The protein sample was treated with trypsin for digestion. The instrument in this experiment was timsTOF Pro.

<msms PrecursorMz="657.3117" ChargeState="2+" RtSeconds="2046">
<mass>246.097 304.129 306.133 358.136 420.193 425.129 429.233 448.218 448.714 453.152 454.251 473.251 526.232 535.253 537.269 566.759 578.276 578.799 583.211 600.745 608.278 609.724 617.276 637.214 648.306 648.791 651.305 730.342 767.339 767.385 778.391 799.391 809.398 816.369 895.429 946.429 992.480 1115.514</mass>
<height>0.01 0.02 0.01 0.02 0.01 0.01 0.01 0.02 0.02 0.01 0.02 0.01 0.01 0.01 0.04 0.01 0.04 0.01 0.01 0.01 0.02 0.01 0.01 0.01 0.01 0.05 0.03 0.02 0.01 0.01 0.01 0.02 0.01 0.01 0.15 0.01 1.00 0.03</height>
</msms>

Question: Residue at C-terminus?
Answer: K, lysine.

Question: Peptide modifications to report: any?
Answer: No modification to report.

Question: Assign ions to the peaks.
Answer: [(537.269, "y4"), (651.305, "y5"), (895.429, "y7"), (448.218, "y7^2"), (992.480, "y8"), (578.276, "y9^2"), (304.129, "b3-H2O"), (648.306, "p-H2O^2"), (648.791, "p-NH3^2")]

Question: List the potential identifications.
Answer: GTYPPFNFQDK
How sure: 99%

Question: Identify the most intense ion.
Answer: It is y8 at m/z 992.480: the last 8 residues (PPFNFQDK), charge 1+.

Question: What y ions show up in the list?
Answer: y4, y5, y7, y8 and y9.